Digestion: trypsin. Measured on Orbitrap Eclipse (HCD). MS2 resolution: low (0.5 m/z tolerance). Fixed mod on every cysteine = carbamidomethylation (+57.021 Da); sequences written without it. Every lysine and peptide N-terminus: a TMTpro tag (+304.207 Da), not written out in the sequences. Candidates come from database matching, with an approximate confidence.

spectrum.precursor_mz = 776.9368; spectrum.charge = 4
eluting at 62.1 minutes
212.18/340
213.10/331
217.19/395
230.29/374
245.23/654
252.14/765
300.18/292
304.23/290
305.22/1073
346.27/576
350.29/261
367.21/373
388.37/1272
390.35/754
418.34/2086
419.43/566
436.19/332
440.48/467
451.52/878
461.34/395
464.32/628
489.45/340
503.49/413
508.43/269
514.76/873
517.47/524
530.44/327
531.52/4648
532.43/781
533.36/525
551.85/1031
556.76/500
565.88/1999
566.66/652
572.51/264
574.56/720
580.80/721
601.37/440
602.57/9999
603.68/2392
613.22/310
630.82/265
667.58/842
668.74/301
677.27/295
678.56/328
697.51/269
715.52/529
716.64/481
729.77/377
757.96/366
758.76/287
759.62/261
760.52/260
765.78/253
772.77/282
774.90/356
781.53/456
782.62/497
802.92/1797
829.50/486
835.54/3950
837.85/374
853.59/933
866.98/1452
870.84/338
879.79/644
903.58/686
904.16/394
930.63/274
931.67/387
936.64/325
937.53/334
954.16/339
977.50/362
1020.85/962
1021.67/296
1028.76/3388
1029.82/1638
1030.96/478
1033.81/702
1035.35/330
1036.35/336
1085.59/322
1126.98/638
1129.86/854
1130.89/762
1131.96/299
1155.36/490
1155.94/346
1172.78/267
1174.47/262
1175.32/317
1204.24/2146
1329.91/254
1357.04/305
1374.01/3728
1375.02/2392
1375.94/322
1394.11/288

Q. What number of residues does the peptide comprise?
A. 23 amino acid residues.

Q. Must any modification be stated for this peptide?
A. No modifications to list.

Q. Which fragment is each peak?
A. y2 at 304.23; b1 at 418.34; b1 13C at 419.43; y4 at 531.52; y4 13C at 532.43; y5 at 602.57; y5 13C at 603.68; y6 at 715.52; y19^3+ or y7 at 802.92; y20^3+ at 835.54; b11^2+ at 866.98; y8 at 931.67; y15^2+ at 1020.85; y9 at 1028.76; y9 13C at 1029.82; y17^2+ at 1126.98; y10 at 1129.86; y10 13C at 1130.89; y18^2+ at 1155.36; y12 at 1374.01; y12 13C at 1375.02

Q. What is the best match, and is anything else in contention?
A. LLAPPGPDSFKPFTPESLANIER
Est. probability: 99%

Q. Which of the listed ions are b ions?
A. b1 and b11.